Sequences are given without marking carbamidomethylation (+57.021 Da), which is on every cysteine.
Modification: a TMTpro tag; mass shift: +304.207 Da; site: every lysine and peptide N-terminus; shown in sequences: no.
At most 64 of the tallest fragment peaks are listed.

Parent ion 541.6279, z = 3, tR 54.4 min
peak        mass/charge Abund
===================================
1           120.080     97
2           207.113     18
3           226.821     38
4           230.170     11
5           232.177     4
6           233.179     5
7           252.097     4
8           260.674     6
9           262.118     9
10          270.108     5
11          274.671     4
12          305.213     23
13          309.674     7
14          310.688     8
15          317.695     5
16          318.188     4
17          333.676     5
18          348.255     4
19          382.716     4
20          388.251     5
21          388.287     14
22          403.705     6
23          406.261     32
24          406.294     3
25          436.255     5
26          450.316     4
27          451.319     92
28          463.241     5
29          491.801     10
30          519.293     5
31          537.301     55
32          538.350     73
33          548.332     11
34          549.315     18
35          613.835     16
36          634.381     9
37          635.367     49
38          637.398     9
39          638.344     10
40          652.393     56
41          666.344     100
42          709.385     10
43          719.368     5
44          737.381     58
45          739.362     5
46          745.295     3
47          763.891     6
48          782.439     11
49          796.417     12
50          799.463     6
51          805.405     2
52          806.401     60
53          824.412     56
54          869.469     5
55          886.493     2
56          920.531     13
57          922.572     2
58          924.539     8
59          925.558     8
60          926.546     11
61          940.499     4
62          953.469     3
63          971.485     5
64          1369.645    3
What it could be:
- TMEASFNSK	99%
Formula: C58[13C]14H117N13[15N]4O22S
Calculated mass: 1621.8631 Da
Explained intensity: 75%
Bond coverage: 8 of 8
From protein: Hypthetical protein (Bd2100, Q6MLB4)
Protein positions: 458-466
Species: Bdellovibrio bacteriovorus
Neutral mass: 1621.862 Da
Residues whose order the peaks leave open: none
Fragment matches:
imm F: 120.080
y(2)-H2O²⁺: 260.674
internal-FN: 262.118
cleaved tag: 305.213
y(3)-H2O²⁺: 317.695
y(3)-NH3²⁺: 318.188
b(1): 406.261
y(1): 451.319
b(2)-H2O: 519.293
b(2): 537.301
y(2): 538.350
y(3)-H2O: 634.381
y(3)-NH3: 635.367
a(3): 638.344
y(3): 652.393
b(3): 666.344
a(4): 709.385
b(4)-H2O: 719.368
b(4): 737.381
y(4)-NH3: 782.439
a(5): 796.417
y(4): 799.463
b(5)-H2O: 806.401
b(5): 824.412
y(5)-NH3: 869.469
y(5): 886.493
y(6)-NH3: 940.499
b(6)-H2O: 953.469
b(6): 971.485

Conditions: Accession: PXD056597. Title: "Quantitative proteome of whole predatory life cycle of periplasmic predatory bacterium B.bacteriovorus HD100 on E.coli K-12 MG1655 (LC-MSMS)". Sample from Bdellovibrio bacteriovorus HD100. Cleavage enzyme: trypsin. MS/MS acquired on Orbitrap Fusion Lumos.